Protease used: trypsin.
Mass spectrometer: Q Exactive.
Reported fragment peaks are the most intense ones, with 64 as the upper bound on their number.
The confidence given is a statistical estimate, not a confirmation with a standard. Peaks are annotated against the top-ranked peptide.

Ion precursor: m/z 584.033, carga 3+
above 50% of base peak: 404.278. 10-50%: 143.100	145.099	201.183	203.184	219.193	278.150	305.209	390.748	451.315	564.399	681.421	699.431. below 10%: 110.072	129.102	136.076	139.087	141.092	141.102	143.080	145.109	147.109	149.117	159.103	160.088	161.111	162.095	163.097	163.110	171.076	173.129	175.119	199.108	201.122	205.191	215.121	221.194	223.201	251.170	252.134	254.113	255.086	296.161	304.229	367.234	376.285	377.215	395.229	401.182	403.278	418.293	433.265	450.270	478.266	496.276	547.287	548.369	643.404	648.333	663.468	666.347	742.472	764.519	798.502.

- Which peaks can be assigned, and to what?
  y1 +K[+304.2054] = 451.32; y2 +L = 564.40; y3 +V = 663.47; y4 +T = 764.52; b1 +[+304.2054]-V = 404.28; b4 +PPT = 699.43; b5 +V = 798.50; b4-H2O = 681.42; a1 = 376.29; int PPT-H2O = 278.15; int PPT = 296.16; int PPTV = 395.23; int PPTVT = 496.28; tag ion = 305.21

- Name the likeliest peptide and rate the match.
  1. [+304.2054]-VPPTVTSTVLK[+304.2054] (confident)

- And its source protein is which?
  Collagen alpha-1(XII) chain (COL12A1, Q99715), residues 1043 to 1053.